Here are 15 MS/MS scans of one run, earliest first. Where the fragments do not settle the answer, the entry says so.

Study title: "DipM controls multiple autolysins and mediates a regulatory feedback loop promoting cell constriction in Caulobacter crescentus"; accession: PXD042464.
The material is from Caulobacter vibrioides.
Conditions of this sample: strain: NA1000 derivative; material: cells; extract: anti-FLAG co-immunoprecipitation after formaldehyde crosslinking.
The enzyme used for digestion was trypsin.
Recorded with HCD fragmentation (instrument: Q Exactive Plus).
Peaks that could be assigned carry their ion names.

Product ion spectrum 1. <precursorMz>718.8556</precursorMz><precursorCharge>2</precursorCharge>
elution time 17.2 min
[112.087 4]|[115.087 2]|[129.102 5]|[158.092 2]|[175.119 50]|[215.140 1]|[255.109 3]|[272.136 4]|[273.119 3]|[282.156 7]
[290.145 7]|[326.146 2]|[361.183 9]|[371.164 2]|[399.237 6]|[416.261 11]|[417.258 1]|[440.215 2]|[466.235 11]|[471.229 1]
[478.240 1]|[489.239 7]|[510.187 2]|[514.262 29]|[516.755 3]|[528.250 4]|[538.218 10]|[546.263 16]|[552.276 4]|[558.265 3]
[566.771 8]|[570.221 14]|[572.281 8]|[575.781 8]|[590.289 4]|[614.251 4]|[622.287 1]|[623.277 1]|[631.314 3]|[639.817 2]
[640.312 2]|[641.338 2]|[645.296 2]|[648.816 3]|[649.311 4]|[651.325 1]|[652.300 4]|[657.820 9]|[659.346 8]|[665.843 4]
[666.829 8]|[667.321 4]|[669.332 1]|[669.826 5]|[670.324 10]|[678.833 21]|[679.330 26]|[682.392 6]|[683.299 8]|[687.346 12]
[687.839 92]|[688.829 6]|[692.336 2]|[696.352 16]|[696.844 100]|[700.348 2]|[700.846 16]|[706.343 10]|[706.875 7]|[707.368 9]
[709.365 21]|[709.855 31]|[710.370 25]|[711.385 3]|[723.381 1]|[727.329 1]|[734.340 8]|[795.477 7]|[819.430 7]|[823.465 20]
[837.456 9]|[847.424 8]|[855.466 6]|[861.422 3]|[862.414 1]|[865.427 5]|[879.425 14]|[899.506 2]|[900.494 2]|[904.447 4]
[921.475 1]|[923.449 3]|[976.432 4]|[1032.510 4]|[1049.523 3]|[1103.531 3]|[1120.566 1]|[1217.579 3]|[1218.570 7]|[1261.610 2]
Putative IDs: unidentified

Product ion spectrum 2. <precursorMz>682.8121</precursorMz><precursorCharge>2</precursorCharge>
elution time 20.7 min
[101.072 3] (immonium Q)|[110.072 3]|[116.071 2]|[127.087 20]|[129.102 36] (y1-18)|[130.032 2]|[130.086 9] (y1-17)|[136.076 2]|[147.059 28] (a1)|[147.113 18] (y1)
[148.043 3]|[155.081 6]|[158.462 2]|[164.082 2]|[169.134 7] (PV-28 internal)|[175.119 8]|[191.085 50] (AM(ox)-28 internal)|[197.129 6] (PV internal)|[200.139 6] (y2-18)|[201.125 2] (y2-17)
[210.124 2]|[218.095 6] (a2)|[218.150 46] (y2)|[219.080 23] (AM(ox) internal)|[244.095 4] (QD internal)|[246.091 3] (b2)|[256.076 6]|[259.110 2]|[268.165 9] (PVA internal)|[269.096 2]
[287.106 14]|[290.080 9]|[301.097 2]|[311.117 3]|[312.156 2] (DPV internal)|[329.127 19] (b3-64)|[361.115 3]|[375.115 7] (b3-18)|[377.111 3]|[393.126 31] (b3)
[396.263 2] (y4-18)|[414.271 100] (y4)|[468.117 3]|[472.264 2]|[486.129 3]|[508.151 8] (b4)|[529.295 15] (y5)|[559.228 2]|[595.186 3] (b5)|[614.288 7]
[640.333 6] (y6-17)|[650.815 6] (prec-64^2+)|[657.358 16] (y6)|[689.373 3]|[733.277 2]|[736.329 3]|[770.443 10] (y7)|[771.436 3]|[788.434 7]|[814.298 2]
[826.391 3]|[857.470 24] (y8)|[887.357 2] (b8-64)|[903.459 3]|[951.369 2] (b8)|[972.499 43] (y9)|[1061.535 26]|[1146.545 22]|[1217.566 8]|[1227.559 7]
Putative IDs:
1. (carb)-MAM(ox)DSLQDPVAK [85%]
Modifications: carbamylation on the N-terminus and oxidation on M3; Formula: C55H93N15O21S2; Bonds covered: 9 of 11; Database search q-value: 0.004; Protein: Soluble lytic murein transglycosylase SdpA (sdpA, A0A0H3C7P1); Location: 76-87; Protein's organism: Caulobacter vibrioides

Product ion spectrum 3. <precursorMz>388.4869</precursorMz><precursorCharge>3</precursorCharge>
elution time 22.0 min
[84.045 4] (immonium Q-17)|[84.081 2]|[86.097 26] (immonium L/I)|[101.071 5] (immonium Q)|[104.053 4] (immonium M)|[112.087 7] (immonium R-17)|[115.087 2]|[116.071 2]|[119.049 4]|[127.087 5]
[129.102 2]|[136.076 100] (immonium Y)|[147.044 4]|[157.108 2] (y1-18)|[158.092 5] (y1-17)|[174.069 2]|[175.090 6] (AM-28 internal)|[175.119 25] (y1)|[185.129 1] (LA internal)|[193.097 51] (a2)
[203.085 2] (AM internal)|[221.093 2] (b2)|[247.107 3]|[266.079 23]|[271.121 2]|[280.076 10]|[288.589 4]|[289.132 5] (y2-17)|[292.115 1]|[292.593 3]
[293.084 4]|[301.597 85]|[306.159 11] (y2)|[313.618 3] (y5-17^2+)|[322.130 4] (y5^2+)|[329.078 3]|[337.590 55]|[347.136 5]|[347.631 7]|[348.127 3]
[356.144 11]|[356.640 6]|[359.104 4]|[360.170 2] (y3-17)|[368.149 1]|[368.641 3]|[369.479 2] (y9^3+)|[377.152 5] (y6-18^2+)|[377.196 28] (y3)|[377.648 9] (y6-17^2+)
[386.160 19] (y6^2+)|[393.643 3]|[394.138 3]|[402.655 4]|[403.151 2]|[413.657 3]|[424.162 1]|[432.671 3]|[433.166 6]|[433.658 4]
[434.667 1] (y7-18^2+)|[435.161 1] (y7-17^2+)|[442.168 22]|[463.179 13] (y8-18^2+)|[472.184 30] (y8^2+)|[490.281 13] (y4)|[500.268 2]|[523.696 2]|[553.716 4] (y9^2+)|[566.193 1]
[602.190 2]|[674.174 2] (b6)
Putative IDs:
1. GYGDQDLAMR with a calcium ion in place of two protons (+37.947 Da); the site is not settled [90%]
Protein: Soluble lytic murein transglycosylase SdpA (sdpA, A0A0H3C7P1); Location: 487-496; Protein's organism: Caulobacter vibrioides

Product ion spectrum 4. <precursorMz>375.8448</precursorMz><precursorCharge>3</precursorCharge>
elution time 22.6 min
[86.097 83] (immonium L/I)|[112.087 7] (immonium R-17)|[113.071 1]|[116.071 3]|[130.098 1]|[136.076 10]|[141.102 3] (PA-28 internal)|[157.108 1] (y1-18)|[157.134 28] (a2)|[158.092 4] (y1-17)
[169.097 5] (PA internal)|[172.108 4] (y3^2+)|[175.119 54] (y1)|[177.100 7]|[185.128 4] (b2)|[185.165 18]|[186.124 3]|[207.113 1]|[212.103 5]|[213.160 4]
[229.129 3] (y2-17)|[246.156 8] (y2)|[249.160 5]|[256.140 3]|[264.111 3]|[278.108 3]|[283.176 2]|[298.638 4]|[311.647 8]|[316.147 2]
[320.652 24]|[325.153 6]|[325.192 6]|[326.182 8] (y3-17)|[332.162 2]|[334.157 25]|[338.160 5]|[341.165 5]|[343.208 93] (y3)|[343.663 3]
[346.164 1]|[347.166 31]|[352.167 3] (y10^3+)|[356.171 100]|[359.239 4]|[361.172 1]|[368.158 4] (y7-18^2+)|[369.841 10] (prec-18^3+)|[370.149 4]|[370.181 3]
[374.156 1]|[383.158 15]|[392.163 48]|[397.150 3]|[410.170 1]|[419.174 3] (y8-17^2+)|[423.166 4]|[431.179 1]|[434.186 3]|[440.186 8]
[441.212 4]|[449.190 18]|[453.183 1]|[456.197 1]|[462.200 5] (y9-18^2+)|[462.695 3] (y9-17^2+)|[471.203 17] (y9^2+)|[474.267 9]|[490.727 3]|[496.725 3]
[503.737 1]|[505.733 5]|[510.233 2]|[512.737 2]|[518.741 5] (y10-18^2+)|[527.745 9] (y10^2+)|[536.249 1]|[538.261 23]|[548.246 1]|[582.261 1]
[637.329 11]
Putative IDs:
1. ALSTSGLDPAR, carrying a calcium ion in place of two protons (+37.947 Da) at an undetermined site [90%]
Protein: Soluble lytic murein transglycosylase SdpA (sdpA, A0A0H3C7P1); Location: 130-140; Protein's organism: Caulobacter vibrioides

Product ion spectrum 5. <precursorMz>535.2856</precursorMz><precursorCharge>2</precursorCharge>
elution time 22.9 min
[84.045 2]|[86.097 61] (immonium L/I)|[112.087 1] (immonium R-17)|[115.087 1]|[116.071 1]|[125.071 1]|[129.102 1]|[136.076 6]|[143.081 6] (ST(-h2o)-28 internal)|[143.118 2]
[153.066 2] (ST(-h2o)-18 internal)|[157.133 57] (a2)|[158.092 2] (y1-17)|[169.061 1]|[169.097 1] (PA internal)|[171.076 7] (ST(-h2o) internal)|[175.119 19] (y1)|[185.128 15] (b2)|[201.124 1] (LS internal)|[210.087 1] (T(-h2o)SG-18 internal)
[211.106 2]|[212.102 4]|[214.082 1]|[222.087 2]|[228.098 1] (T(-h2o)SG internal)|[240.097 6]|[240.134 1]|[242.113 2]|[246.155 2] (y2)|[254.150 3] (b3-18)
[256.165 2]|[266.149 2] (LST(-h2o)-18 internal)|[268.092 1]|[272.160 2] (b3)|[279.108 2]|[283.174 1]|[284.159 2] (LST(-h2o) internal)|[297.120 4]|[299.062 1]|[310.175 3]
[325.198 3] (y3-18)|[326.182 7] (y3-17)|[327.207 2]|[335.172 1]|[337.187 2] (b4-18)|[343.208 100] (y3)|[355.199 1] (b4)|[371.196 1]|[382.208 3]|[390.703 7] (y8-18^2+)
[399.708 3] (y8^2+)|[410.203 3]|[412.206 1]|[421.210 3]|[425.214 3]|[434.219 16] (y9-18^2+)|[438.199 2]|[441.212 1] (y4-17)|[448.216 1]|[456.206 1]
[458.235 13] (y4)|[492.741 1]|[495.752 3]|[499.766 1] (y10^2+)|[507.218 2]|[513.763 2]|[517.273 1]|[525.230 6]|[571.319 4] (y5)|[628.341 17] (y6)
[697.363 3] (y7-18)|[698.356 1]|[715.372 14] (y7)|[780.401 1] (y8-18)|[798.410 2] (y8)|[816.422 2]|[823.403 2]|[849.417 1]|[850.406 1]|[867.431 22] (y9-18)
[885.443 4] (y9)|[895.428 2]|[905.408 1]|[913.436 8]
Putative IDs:
1. ALST(-h2o)SGLDPAR [90%]
Modifications: dehydration on T4; Formula: C45H76N14O16; Bonds covered: 10 of 10; Protein: Soluble lytic murein transglycosylase SdpA (sdpA, A0A0H3C7P1); Location: 130-140; Protein's organism: Caulobacter vibrioides

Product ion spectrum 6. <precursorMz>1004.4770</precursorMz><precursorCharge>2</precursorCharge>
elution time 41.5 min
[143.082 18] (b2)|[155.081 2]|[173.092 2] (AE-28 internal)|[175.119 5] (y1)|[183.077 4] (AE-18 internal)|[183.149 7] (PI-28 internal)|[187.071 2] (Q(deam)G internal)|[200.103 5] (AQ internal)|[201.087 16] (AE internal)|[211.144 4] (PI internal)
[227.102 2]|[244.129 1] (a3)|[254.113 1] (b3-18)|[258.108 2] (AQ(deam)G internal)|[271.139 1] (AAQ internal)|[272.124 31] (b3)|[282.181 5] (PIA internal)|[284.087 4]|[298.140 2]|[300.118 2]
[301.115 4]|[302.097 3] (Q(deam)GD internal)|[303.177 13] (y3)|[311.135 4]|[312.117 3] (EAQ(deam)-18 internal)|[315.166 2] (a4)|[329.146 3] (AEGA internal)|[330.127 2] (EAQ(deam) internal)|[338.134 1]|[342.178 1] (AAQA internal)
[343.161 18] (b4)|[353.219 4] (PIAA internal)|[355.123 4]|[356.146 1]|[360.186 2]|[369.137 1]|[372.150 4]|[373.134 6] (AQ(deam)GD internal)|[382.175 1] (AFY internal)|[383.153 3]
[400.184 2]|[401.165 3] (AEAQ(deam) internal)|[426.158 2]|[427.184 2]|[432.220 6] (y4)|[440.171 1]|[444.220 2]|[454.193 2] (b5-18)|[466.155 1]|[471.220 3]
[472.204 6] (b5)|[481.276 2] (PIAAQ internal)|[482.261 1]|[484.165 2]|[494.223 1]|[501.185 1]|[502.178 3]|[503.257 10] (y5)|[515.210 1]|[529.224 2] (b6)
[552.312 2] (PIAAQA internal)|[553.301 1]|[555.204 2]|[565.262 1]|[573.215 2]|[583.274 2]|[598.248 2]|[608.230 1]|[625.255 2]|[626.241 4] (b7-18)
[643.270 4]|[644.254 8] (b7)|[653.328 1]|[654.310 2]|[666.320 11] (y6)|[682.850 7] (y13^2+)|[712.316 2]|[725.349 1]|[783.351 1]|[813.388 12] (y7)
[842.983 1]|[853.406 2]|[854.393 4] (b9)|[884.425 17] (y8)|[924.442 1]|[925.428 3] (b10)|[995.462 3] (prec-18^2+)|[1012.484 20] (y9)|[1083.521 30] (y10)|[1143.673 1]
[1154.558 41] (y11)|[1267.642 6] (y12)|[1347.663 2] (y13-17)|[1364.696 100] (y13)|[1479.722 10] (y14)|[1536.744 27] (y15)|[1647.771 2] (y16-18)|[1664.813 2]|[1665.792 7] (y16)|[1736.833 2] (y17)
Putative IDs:
1. AAEAQ(deam)GDPIAAQAFYAEGAR [99%]
Modifications: deamidation on Q5; Formula: C87H130N24O31; Bonds covered: 17 of 19; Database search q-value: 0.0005; Protein: Soluble lytic murein transglycosylase SdpA (sdpA, A0A0H3C7P1); Location: 386-405; Protein's organism: Caulobacter vibrioides

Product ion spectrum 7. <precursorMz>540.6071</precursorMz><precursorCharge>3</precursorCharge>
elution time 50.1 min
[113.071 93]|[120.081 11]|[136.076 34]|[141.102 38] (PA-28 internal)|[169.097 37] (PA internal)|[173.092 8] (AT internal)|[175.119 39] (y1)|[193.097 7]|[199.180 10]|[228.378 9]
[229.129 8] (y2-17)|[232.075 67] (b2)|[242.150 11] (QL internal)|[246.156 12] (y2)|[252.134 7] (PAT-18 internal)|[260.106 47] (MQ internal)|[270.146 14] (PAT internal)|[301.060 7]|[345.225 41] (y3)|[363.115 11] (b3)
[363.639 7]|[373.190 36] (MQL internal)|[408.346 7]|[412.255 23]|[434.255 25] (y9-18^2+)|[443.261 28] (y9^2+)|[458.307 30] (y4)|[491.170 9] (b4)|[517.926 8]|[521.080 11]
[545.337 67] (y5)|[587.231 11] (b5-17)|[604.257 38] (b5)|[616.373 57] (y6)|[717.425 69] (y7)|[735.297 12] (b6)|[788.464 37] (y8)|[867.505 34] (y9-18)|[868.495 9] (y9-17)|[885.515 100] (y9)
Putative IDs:
1. (carb)-GMMQLMPATASLVAR [75%]

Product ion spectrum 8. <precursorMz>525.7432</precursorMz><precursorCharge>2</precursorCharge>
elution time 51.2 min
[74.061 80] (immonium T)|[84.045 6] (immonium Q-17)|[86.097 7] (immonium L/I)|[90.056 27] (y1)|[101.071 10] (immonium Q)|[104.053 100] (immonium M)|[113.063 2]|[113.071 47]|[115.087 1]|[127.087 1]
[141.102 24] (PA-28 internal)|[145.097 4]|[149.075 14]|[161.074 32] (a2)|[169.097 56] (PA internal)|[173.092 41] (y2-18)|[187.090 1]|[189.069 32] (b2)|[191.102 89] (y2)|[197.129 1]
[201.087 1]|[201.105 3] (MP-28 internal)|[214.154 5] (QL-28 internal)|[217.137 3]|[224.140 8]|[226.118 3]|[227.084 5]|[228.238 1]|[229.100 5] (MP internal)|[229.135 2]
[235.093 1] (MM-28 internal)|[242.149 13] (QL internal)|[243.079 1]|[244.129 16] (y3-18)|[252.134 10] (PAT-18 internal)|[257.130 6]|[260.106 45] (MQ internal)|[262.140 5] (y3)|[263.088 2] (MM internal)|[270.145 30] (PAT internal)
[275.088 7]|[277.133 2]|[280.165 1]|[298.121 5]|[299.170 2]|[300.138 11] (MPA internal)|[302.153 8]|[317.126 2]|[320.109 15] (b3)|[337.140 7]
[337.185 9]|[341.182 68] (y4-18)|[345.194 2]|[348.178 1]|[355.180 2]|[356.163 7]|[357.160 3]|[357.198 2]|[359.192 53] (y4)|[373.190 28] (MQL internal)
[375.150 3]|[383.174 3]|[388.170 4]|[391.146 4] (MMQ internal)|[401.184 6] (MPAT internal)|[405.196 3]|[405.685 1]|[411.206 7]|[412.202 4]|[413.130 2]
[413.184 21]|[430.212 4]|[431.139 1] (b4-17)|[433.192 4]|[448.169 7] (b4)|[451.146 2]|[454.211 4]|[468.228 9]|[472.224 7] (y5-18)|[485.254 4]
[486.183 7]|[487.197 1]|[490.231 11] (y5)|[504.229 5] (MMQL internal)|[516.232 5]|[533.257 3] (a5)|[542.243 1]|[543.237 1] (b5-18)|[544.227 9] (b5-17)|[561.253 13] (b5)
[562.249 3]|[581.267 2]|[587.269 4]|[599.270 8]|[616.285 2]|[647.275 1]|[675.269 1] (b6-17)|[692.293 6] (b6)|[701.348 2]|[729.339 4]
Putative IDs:
1. GMMQLMPATA [99%]
Modifications: none; Formula: C43H75N11O13S3; Bonds covered: 8 of 9; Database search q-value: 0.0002; Protein: Soluble lytic murein transglycosylase SdpA (sdpA, A0A0H3C7P1); Location: 554-563; Protein's organism: Caulobacter vibrioides

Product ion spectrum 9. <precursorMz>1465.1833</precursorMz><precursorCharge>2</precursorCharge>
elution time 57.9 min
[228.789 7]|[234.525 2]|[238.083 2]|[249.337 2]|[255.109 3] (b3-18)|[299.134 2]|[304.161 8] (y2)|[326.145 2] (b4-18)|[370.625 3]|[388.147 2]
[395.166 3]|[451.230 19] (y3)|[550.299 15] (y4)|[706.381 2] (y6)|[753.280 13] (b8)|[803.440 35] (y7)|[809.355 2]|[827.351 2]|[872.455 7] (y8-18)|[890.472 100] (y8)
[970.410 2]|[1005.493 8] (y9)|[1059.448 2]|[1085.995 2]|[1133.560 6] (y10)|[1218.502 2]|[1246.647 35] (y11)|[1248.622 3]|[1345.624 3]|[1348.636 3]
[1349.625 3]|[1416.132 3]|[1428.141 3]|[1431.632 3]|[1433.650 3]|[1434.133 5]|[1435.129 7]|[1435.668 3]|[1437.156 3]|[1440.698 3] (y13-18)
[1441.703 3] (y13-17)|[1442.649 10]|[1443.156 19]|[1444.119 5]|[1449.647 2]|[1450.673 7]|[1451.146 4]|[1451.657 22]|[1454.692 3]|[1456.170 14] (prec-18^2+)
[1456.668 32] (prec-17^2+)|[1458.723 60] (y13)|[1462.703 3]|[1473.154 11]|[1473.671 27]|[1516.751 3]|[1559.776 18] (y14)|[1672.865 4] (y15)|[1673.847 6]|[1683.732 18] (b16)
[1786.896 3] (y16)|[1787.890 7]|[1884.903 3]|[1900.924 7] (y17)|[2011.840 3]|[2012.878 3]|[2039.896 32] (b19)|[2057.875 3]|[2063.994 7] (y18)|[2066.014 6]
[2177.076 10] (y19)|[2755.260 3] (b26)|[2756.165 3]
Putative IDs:
1. ANSASANDLYNNLTPDLQDSPGVVFER plus a sodium ion in place of a proton (+21.982 Da), site not determined [90%]
Protein: Soluble lytic murein transglycosylase SdpA (sdpA, A0A0H3C7P1); Location: 245-271; Protein's organism: Caulobacter vibrioides

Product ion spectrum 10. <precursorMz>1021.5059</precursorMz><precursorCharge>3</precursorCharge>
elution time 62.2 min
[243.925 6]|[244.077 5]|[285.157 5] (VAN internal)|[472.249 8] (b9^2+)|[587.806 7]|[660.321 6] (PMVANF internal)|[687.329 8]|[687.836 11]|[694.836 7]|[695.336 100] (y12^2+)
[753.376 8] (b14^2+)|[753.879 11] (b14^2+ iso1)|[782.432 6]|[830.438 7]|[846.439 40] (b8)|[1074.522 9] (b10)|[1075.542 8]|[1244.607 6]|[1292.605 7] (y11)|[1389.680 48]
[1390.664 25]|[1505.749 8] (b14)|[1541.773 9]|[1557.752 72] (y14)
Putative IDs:
1. KGM(ox)DTLALPMVANFPAPPTEEASTAIW(diox)R [30%]

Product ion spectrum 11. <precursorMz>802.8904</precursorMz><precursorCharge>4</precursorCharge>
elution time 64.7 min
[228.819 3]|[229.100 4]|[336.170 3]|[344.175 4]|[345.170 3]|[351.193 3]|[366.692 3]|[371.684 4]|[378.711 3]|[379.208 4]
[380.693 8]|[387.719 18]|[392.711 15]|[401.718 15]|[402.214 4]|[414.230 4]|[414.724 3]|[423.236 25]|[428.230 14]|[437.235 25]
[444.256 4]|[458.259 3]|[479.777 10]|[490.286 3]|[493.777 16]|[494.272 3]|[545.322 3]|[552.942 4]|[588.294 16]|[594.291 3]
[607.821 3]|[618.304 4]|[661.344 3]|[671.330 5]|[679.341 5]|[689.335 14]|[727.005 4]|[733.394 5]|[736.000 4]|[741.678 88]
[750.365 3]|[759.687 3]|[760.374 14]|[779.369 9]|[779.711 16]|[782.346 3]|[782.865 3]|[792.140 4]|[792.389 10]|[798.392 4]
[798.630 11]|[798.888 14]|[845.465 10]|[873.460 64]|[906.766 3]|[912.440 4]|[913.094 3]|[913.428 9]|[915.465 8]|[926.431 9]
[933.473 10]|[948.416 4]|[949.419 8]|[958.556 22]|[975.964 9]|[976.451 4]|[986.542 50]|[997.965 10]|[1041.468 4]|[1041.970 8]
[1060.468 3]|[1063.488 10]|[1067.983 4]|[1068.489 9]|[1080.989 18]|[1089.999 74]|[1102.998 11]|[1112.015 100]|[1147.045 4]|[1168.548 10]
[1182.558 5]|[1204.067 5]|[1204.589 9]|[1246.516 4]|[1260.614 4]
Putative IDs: no peptide assigned

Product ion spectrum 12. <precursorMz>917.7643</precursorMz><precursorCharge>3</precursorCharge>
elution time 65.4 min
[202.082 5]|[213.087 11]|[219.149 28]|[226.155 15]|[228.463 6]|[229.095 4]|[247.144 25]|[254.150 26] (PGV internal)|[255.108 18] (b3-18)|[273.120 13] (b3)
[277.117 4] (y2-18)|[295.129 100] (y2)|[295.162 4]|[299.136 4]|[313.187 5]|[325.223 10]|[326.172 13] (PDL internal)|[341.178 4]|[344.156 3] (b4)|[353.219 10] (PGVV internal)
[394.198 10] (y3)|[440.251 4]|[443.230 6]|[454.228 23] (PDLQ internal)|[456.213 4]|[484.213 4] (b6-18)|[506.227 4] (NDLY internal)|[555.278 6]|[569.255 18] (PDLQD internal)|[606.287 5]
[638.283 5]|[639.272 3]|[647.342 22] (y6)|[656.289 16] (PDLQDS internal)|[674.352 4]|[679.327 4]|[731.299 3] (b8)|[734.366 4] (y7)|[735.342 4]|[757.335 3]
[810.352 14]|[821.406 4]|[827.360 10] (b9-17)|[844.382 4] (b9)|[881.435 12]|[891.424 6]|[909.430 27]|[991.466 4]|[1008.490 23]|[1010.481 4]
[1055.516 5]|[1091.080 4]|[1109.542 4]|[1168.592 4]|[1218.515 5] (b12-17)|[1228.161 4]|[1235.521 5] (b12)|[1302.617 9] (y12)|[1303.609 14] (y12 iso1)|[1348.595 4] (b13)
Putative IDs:
1. ANSASANDLYNNLTPDLQDSPGVVFE [90%]
Modifications: none; Formula: C118H179N31O45; Bonds covered: 11 of 25; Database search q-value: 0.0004; Protein: Soluble lytic murein transglycosylase SdpA (sdpA, A0A0H3C7P1); Location: 245-270; Protein's organism: Caulobacter vibrioides

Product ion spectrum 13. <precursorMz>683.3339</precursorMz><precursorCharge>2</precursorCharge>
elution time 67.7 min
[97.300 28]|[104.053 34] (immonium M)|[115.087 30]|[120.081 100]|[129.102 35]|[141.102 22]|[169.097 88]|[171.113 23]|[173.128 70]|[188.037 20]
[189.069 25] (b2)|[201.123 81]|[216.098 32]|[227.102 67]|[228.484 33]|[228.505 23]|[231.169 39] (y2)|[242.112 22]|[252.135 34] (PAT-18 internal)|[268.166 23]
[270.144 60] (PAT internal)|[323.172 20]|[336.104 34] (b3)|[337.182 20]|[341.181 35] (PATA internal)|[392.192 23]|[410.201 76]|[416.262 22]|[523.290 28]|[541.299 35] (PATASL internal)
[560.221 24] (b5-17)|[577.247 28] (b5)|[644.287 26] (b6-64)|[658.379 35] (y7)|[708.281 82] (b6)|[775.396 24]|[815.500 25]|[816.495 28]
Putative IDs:
1. GMM(ox)QLMPATASLV [55%]
2. GM(ox)MQLMPATASLV [15%]

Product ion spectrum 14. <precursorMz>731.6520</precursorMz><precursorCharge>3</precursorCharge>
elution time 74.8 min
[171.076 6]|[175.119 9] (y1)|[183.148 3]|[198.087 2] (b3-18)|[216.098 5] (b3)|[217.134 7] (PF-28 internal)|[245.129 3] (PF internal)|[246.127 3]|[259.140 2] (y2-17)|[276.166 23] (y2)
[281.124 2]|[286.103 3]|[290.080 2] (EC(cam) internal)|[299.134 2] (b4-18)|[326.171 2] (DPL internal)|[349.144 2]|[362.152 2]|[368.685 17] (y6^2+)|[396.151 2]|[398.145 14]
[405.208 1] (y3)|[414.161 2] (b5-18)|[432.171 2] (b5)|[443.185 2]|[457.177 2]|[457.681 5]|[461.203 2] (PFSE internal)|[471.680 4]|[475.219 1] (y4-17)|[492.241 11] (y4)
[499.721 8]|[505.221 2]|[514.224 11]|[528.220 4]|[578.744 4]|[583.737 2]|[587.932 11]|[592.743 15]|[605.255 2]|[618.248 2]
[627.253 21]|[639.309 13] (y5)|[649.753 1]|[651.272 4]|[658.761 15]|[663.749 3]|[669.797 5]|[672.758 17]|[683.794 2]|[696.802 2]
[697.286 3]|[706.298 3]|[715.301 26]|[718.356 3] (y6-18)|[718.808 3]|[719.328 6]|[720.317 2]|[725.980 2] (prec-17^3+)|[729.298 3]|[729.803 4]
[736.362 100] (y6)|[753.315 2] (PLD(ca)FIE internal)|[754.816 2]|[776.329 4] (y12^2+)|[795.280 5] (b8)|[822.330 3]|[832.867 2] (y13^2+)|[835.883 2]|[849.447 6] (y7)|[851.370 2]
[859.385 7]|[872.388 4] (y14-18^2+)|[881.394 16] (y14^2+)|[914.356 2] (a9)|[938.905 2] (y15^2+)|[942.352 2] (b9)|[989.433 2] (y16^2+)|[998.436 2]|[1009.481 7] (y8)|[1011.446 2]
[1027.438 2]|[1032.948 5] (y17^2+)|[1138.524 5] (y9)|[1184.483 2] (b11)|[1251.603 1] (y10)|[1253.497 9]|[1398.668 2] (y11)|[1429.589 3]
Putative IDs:
1. GASTDPLDFIEC(cam)IPFSETR, carrying a calcium ion in place of two protons (+37.947 Da) at an undetermined site [90%]
Protein: Soluble lytic murein transglycosylase SdpA (sdpA, A0A0H3C7P1); Location: 630-648; Protein's organism: Caulobacter vibrioides

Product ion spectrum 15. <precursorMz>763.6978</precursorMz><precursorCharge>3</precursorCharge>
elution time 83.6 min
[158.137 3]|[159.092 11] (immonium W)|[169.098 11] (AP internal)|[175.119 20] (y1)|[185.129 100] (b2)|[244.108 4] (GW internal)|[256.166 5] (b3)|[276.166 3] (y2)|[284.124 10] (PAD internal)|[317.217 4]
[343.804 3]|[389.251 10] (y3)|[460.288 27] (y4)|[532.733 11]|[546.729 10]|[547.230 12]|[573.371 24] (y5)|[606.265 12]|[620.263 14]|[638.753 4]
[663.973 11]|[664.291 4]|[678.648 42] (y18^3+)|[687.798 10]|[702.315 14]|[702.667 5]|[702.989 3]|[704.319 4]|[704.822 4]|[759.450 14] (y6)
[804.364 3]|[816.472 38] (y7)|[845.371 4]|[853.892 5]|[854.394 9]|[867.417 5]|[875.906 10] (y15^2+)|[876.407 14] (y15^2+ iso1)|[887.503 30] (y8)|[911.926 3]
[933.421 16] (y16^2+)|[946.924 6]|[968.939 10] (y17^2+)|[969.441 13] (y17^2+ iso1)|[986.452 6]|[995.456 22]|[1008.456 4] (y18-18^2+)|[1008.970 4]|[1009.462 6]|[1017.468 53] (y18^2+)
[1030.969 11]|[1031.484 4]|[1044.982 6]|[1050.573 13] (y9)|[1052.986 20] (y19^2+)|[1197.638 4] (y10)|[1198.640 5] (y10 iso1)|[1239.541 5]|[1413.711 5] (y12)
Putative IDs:
1. ALAPADVAESEFYAGWIALTR and a calcium ion in place of two protons (+37.947 Da), position not fixed by the fragments [90%]
Protein: Soluble lytic murein transglycosylase SdpA (sdpA, A0A0H3C7P1); Location: 332-352; Protein's organism: Caulobacter vibrioides